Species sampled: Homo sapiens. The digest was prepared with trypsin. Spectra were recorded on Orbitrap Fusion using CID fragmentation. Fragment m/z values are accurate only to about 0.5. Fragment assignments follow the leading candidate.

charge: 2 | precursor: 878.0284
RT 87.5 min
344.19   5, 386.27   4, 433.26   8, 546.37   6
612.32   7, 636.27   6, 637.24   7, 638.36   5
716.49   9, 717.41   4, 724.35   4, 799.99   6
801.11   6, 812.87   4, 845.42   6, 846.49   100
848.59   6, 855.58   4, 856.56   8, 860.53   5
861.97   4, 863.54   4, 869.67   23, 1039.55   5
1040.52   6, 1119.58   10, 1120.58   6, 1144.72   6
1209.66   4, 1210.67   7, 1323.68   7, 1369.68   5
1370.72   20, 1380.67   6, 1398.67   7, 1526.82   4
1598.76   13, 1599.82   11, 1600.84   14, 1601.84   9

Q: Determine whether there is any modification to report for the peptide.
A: Yes, this peptide carries a TMT 6/10/11-plex tag on the N-terminus and a TMT 6/10/11-plex tag on K12.

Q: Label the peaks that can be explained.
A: 386.27 [b1] | 433.26 [y2] | 546.37 [y3] | 612.32 [b3] | 716.49 [y5] | 717.41 [y5 iso1] | 845.42 [y6] | 1039.55 [b7] | 1209.66 [b9] | 1369.68 [y11]

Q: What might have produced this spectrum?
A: [TMT6plex]-RPEQAVEAVLGK[TMT6plex]
Probability correct: 99%
Other candidates: none in contention